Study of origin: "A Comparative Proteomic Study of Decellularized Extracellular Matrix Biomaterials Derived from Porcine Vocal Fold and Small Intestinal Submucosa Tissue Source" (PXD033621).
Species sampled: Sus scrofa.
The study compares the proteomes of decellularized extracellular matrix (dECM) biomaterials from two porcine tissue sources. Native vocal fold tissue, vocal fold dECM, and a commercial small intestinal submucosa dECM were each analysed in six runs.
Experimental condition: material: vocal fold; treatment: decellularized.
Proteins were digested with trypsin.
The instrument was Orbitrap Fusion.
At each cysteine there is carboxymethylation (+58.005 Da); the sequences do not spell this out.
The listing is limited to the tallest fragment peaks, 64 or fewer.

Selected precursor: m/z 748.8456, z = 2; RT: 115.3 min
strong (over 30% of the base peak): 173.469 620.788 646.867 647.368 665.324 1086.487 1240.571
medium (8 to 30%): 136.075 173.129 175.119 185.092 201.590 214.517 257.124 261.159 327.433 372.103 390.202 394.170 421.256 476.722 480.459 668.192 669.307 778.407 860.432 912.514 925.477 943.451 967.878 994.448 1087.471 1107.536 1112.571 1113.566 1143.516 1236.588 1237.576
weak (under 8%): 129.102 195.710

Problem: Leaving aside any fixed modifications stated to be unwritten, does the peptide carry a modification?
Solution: No.

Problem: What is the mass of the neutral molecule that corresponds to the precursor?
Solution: A neutral mass of 1495.677 Da follows from (m/z − 1.00728) × 2.

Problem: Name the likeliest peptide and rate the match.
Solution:
  AANPGCFLEDFVR - firm, 99%

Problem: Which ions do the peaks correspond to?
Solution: y1+ 175.119 | y3+ 421.256 | y5+ 665.324 | y6+ 778.407 | y7+ 925.477 | y8+ 1086.487 | y9+ 1143.516 | y10+ 1240.571 | y10++ 620.788 | b3+ 257.124 | b5-NH3+ 394.170 | internal FL 261.159 | internal FLE 390.202

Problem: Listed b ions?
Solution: b3.

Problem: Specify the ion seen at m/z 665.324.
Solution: Ion y5+ is the peak at m/z 665.324: the last 5 residues (EDFVR), charge 1+.